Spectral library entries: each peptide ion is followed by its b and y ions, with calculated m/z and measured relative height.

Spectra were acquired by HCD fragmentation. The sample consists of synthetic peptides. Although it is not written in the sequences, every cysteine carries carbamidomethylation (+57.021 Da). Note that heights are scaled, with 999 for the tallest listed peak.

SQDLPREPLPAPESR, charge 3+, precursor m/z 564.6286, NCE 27
216.098 ... 290 <b(2)>, 244.627 ... 100 <y(4)++>, 262.151 ... 70 <y(2)>, 328.672 ... 699 <y(6)++>, 331.125 ... 230 <b(3)>, 413.706 ... 60 <b(7)++>,
444.209 ... 70 <b(4)>, 462.233 ... 210 <b(8)++>, 488.246 ... 410 <y(4)>, 518.775 ... 110 <b(9)++>, 559.283 ... 110 <y(5)>, 567.301 ... 30 <b(10)++>,
576.312 ... 20 <y(10)++>, 602.820 ... 20 <b(11)++>, 624.838 ... 539 <y(11)++>, 656.336 ... 999 <y(6)>, 681.380 ... 200 <y(12)++>, 738.894 ... 789 <y(13)++>,
826.405 ... 80 <b(7)>, 866.473 ... 10 <y(8)>, 923.458 ... 30 <b(8)>, 1036.542 ... 310 <b(9)>, 1204.632 ... 10 <b(11)>

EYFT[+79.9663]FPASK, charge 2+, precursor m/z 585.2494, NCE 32
147.113 ... 130 <y(1)>, 234.145 ... 230 <y(2)>, 293.113 ... 140 <b(2)>, 305.182 ... 110 <y(3)>, 402.235 ... 999 <y(4)>, 439.196 ... 30 <y(7)++>,
520.728 ... 30 <y(8)++>, 549.303 ... 220 <y(5)>, 730.317 ... 30 <y(6)>, 877.386 ... 30 <y(7)>

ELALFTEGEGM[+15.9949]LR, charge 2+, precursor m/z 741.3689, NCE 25
175.119 ... 50 <y(1)>, 243.134 ... 270 <b(2)>, 288.203 ... 60 <y(2)>, 314.171 ... 699 <b(3)>, 427.255 ... 260 <b(4)>, 435.238 ... 30 <y(3)>,
454.711 ... 20 <y(8)++>, 492.260 ... 200 <y(4)>, 528.245 ... 110 <y(9)++>, 574.324 ... 140 <b(5)>, 584.787 ... 70 <y(10)++>, 620.306 ... 80 <y(11)++>,
621.302 ... 80 <y(5)>, 675.371 ... 50 <b(6)>, 676.848 ... 20 <y(12)++>, 678.324 ... 559 <y(6)>, 804.414 ... 40 <b(7)>, 807.367 ... 380 <y(7)>,
861.435 ... 10 <b(8)>, 908.414 ... 999 <y(8)>, 990.478 ... 20 <b(9)>, 1055.483 ... 959 <y(9)>, 1168.567 ... 250 <y(10)>, 1239.604 ... 160 <y(11)>

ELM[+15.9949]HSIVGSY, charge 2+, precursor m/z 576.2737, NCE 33
182.081 ... 999 <y(1)>, 243.134 ... 60 <b(2)>, 269.113 ... 320 <y(2)>, 326.135 ... 60 <y(3)>, 390.169 ... 20 <b(3)>, 425.203 ... 10 <y(4)>,
527.228 ... 70 <b(4)>, 614.260 ... 240 <b(5)>, 727.344 ... 190 <b(6)>, 826.413 ... 180 <b(7)>, 883.434 ... 90 <b(8)>, 970.466 ... 40 <b(9)>

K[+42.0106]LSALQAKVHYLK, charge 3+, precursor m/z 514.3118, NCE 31
147.113 ... 110 <y(1)>, 260.197 ... 90 <y(2)>, 284.197 ... 120 <b(2)>, 371.229 ... 50 <b(3)>, 394.245 ... 10 <y(6)++>, 423.260 ... 80 <y(3)>,
429.763 ... 20 <y(7)++>, 442.266 ... 50 <b(4)>, 493.793 ... 40 <y(8)++>, 550.335 ... 130 <y(9)++>, 555.350 ... 30 <b(5)>, 559.838 ... 60 <b(10)++>,
560.319 ... 80 <y(4)>, 585.853 ... 110 <y(10)++>, 629.369 ... 999 <y(11)++>, 641.369 ... 50 <b(11)++>, 659.388 ... 90 <y(5)>, 683.409 ... 10 <b(6)>,
685.911 ... 300 <y(12)++>, 697.911 ... 10 <b(12)++>, 787.482 ... 80 <y(6)>, 858.520 ... 160 <y(7)>, 986.578 ... 80 <y(8)>, 1099.662 ... 30 <y(9)>

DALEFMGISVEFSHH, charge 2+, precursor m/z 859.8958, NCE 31
156.077 ... 420 <y(1)>, 187.071 ... 330 <b(2)>, 293.136 ... 170 <y(2)>, 300.155 ... 569 <b(3)>, 380.168 ... 130 <y(3)>, 429.198 ... 559 <b(4)>,
527.236 ... 230 <y(4)>, 572.266 ... 60 <y(10)++>, 576.266 ... 270 <b(5)>, 656.279 ... 210 <y(5)>, 755.347 ... 170 <y(6)>, 764.328 ... 150 <b(7)>,
842.379 ... 779 <y(7)>, 955.463 ... 180 <y(8)>, 1012.485 ... 999 <y(9)>, 1143.525 ... 639 <y(10)>, 1290.594 ... 450 <y(11)>, 1419.636 ... 150 <y(12)>

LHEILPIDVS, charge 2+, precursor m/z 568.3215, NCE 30
106.050 ... 50 <y(1)>, 205.118 ... 140 <y(2)>, 251.150 ... 100 <b(2)>, 320.145 ... 20 <y(3)>, 352.211 ... 190 <b(6)++>, 380.193 ... 210 <b(3)>,
408.753 ... 20 <b(7)++>, 466.266 ... 60 <b(8)++>, 493.277 ... 380 <b(4)>, 530.282 ... 60 <y(5)>, 606.361 ... 999 <b(5)>, 703.414 ... 60 <b(6)>,
816.498 ... 80 <b(7)>, 931.525 ... 569 <b(8)>